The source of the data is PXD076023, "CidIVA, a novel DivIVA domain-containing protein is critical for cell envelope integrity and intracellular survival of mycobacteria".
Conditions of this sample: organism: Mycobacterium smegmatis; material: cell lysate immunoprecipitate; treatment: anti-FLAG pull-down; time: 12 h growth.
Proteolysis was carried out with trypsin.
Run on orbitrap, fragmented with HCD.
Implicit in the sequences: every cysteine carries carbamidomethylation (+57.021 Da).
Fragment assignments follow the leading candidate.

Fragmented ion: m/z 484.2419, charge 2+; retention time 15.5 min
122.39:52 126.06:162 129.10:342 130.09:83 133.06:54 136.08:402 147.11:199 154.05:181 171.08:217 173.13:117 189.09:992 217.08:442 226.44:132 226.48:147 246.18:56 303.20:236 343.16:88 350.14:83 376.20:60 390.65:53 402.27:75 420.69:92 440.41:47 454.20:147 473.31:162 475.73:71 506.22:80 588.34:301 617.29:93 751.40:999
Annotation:
y1-H2O 129.10
y1-NH3 130.09
Imm-Y 136.08
y1 147.11
a2 189.09
b2 217.08
y2 246.18
y3 303.20
internal-DAVG 343.16
internal-YDA 350.14
y7++ 376.20
y4 402.27
y5 473.31
y6 588.34
y7 751.40
Peptide: SEYDAVGVK [high]
Modifications: none
Theoretical neutral mass: 966.4658 Da
Cleavages seen: 7 of 8
Neutral mass: 966.469 Da